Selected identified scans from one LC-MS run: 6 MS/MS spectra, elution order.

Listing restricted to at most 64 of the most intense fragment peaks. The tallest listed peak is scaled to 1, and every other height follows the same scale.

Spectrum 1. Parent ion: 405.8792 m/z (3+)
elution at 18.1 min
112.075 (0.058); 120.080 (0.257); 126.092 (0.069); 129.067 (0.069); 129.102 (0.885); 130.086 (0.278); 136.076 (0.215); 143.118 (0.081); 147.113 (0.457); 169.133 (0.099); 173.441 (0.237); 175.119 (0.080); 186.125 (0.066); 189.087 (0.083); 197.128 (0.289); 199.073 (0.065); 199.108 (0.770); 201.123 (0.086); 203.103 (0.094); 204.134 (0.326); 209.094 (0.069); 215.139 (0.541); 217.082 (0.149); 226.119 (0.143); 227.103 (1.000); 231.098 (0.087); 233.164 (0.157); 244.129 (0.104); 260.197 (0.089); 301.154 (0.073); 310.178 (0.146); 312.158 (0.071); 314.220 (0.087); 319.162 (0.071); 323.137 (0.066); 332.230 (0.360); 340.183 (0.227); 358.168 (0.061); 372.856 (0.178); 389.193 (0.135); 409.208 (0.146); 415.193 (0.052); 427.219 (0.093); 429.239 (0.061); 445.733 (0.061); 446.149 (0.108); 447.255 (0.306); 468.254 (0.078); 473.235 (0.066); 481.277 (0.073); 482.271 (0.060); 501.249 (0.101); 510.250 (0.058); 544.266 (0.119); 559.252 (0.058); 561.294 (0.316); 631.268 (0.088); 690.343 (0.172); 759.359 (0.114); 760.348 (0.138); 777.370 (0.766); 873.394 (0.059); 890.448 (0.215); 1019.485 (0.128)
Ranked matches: {"VPEISENDKGK": 0.99}
Protein match: Protein-export membrane protein SecF (secF, D5RBP0)
Position in protein: 93-103
Peak annotations:
m/z 129.10: y1-H2O
m/z 130.09: y1-NH3
m/z 147.11: y1
m/z 169.13: a2
m/z 186.13: y2-H2O
m/z 197.13: b2
m/z 204.13: y2
m/z 314.22: y3-H2O
m/z 332.23: y3
m/z 372.86: y10 3+
m/z 389.19: y7 2+
m/z 415.19: internal NDKG
m/z 427.22: internal PEIS
m/z 429.24: y4-H2O
m/z 445.73: y8 2+
m/z 446.15: internal SEND
m/z 447.26: y4
m/z 501.25: y9-H2O 2+
m/z 510.25: y9 2+
m/z 544.27: y5-NH3
m/z 561.29: y5
m/z 690.34: y6
m/z 759.36: y7-H2O
m/z 760.35: y7-NH3
m/z 777.37: y7
m/z 890.45: y8
m/z 1019.49: y9

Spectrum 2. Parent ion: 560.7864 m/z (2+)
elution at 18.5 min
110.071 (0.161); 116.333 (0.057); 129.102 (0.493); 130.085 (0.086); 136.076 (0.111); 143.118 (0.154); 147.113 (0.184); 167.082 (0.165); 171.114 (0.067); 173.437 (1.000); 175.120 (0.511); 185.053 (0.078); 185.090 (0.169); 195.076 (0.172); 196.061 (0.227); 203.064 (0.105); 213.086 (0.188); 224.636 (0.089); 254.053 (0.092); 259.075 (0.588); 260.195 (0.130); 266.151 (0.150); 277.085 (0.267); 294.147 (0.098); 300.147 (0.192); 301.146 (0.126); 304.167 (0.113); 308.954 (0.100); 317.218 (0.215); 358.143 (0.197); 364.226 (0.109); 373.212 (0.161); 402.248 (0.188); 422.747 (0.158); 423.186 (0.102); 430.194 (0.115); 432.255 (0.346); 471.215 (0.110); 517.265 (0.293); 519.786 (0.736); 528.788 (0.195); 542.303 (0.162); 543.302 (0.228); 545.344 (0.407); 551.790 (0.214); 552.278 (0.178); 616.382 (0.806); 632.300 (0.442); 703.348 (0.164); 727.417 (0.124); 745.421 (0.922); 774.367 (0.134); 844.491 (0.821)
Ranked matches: {"EM[Oxidation]VEALKER": 0.99}
Protein match: cysteine-S-conjugate beta-lyase (hly, D5RAN2)
Position in protein: 49-57
Peak annotations:
m/z 175.12: y1
m/z 213.09: b2-CH4SO
m/z 259.08: b2-H2O
m/z 277.09: b2
m/z 304.17: y2
m/z 358.14: b3-H2O
m/z 373.21: y6 2+
m/z 422.75: y7 2+
m/z 432.26: y3
m/z 528.79: prec-CH4SO 2+
m/z 545.34: y4
m/z 551.79: prec-H2O 2+
m/z 552.28: prec-NH3 2+
m/z 616.38: y5
m/z 727.42: y6-H2O
m/z 745.42: y6
m/z 844.49: y7

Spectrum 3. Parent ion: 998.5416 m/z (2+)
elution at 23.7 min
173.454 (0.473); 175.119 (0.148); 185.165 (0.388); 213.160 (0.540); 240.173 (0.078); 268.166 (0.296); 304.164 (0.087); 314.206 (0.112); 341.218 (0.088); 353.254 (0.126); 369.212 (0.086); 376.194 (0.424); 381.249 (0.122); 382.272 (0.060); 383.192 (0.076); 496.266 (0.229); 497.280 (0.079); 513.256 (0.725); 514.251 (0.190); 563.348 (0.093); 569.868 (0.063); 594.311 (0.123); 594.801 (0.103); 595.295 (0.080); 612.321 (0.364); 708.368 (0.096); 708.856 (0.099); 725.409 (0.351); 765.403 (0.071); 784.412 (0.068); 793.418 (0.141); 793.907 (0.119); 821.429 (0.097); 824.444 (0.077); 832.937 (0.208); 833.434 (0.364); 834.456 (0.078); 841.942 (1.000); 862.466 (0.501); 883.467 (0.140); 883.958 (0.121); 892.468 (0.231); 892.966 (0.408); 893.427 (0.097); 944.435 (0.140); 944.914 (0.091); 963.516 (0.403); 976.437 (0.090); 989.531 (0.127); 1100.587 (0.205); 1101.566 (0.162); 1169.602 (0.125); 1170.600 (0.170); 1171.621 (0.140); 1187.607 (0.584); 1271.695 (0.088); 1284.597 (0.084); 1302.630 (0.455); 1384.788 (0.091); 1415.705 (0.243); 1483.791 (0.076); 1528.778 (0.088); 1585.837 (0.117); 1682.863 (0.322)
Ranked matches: {"LVTPGLIDSHTHLVHGGSR": 0.99}
Protein match: Imidazolonepropionase (hutI, Q8RFG1)
Position in protein: 70-88
Peak annotations:
m/z 175.12: y1
m/z 185.17: a2
m/z 213.16: b2
m/z 268.17: internal PGL
m/z 314.21: b3
m/z 369.21: internal TPGL
m/z 376.19: y4
m/z 381.25: internal PGLI
m/z 513.26: y5
m/z 563.35: b6-H2O
m/z 594.31: y11 2+
m/z 595.30: y6-NH3
m/z 612.32: y6
m/z 708.37: y13 2+
m/z 725.41: y7
m/z 784.41: y15-H2O 2+
m/z 793.42: y15 2+
m/z 832.94: y16-H2O 2+
m/z 833.43: y16-NH3 2+
m/z 841.94: y16 2+
m/z 862.47: y8
m/z 883.47: y17-H2O 2+
m/z 883.96: y17-NH3 2+
m/z 892.47: y17 2+
m/z 892.97: y17 2+ iso1
m/z 963.52: y9
m/z 989.53: prec-H2O 2+
m/z 1100.59: y10
m/z 1169.60: y11-H2O
m/z 1170.60: y11-H2O iso1
m/z 1187.61: y11
m/z 1271.70: b12
m/z 1302.63: y12
m/z 1415.71: y13
m/z 1528.78: y14
m/z 1585.84: y15
m/z 1682.86: y16

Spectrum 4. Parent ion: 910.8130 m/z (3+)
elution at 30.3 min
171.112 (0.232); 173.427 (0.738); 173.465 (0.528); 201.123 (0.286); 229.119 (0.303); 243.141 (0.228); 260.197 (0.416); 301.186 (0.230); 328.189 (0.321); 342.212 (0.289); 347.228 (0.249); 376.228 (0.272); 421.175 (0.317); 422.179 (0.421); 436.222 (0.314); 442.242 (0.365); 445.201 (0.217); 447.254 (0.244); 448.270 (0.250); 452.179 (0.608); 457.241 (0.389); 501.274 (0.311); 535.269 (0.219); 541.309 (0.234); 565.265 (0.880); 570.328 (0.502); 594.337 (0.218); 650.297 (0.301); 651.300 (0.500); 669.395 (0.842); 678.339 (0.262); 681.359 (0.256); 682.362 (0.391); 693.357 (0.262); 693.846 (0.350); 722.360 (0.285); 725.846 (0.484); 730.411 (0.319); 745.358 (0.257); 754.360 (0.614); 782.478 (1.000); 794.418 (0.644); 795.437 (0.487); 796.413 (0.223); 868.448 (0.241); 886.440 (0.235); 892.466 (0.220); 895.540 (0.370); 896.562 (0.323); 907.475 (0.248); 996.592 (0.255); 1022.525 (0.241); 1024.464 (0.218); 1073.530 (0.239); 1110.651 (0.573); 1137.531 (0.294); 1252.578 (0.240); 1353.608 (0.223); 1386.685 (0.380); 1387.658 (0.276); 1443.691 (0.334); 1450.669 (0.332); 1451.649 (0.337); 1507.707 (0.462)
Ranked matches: {"KNVDLVILTGGLGPTDDDITKEAM[Oxidation]AK": 0.99}
Protein match: CinA-like protein (FN1929, Q8RHR9)
Position in protein: 58-83
Peak annotations:
m/z 171.11: internal GL
m/z 201.12: y2-NH3
m/z 229.12: internal DL
m/z 243.14: b2
m/z 301.19: y3-CH4SO
m/z 328.19: internal VDL
m/z 342.21: b3
m/z 436.22: y4
m/z 457.24: b4
m/z 565.27: y5
m/z 570.33: b5
m/z 669.40: b6
m/z 693.36: y6
m/z 725.85: y13 2+
m/z 730.41: y7-CH4SO
m/z 745.36: y14-H2O 2+
m/z 754.36: y14 2+
m/z 782.48: b7
m/z 794.42: y7
m/z 907.48: y8
m/z 996.59: b9
m/z 1022.53: y9
m/z 1110.65: b11
m/z 1137.53: y10
m/z 1252.58: y11
m/z 1353.61: y12
m/z 1443.69: y14-CH4SO
m/z 1450.67: y13
m/z 1507.71: y14

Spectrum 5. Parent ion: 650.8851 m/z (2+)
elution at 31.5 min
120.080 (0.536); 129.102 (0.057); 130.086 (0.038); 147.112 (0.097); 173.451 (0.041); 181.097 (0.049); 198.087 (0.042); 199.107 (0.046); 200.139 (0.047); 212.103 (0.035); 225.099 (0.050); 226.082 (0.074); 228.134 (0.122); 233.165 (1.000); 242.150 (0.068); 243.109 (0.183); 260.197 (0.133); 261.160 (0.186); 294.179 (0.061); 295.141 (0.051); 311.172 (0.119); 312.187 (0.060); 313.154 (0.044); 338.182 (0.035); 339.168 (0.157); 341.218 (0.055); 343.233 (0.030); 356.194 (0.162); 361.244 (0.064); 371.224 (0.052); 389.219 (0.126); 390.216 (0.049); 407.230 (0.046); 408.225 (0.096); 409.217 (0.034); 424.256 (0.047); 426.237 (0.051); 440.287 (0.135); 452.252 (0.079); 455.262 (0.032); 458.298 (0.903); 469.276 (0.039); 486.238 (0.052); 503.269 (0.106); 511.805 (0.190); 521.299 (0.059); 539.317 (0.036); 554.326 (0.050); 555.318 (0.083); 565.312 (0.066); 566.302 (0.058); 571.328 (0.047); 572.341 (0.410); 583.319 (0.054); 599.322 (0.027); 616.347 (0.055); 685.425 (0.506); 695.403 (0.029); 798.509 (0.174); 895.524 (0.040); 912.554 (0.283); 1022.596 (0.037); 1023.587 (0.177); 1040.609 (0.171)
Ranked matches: {"FIQNILNPTLK": 0.99}
Protein match: Phosphoribosylamine--glycine ligase (purD, Q8REV7)
Position in protein: 245-255
Peak annotations:
m/z 120.08: F immonium
m/z 129.10: y1-H2O
m/z 130.09: y1-NH3
m/z 147.11: y1
m/z 181.10: internal PT-H2O
m/z 199.11: internal PT
m/z 200.14: internal NI-CO
m/z 212.10: internal NP
m/z 228.13: internal NI
m/z 233.17: a2
m/z 242.15: internal IQ
m/z 243.11: internal QN
m/z 260.20: y2
m/z 261.16: b2
m/z 295.14: internal NPT-H2O
m/z 313.15: internal NPT
m/z 341.22: internal NIL
m/z 343.23: y3-H2O
m/z 356.19: internal IQN
m/z 361.24: y3
m/z 389.22: b3
m/z 426.24: internal LNPT
m/z 440.29: y4-H2O
m/z 455.26: internal NILN
m/z 458.30: y4
m/z 469.28: internal IQNI
m/z 486.24: b4-NH3
m/z 511.81: y9-H2O 2+
m/z 554.33: y5-H2O
m/z 555.32: y5-NH3
m/z 572.34: y5
m/z 599.32: b5-NH3
m/z 616.35: b5
m/z 685.43: y6
m/z 798.51: y7
m/z 895.52: y8-NH3
m/z 912.55: y8
m/z 1022.60: y9-H2O
m/z 1023.59: y9-NH3
m/z 1040.61: y9

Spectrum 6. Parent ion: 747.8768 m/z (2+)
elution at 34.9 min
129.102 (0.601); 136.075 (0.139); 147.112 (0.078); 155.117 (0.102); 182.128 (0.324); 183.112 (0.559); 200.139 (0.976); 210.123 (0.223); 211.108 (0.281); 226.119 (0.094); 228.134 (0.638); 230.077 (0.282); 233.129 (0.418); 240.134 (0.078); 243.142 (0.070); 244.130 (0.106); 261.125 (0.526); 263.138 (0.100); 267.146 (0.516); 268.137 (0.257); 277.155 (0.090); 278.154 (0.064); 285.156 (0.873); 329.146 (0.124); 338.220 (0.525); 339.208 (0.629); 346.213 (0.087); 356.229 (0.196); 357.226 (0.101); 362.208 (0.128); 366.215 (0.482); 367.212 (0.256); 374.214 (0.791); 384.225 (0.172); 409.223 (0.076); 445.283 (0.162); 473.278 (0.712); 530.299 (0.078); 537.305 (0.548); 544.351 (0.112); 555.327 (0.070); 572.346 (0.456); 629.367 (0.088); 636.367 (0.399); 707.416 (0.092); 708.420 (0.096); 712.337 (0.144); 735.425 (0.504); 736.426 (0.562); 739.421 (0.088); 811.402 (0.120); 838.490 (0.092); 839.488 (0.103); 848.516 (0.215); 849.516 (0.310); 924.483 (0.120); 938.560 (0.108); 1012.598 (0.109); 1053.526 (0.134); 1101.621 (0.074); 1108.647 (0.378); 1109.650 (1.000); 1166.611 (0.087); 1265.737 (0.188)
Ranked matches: {"DNVLELVSTDSFR": 0.90}
Protein match: DNA polymerase III, beta subunit (dnaN, D5RAM5)
Position in protein: 159-171
Peak annotations:
m/z 230.08: b2
m/z 329.15: b3
m/z 409.22: y3
m/z 712.34: y6
m/z 811.40: y7
m/z 924.48: y8
m/z 1053.53: y9
m/z 1166.61: y10
Probably co-isolated: QVGVPYIVVYLNK, charge 2, m/z 746.43; its peaks: y1 147.11, b2 228.13, b3 285.16, b4 384.23, y4 537.31, y9 1108.65

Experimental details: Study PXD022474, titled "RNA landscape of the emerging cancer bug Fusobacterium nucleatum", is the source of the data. The sample analysed here came from Fusobacterium nucleatum subsp. nucleatum ATCC 23726. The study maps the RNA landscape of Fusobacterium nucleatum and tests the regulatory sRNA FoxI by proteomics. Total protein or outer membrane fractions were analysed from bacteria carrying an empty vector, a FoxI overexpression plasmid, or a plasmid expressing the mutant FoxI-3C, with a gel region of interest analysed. Proteins alkylated, acetone precipitated and trypsin digested; peptides desalted and analysed by nano LC-MS/MS on an Orbitrap Fusion with PicoView ion source. Enzyme used for proteolysis: trypsin. The instrument was Orbitrap Fusion, and the fragmentation method was HCD.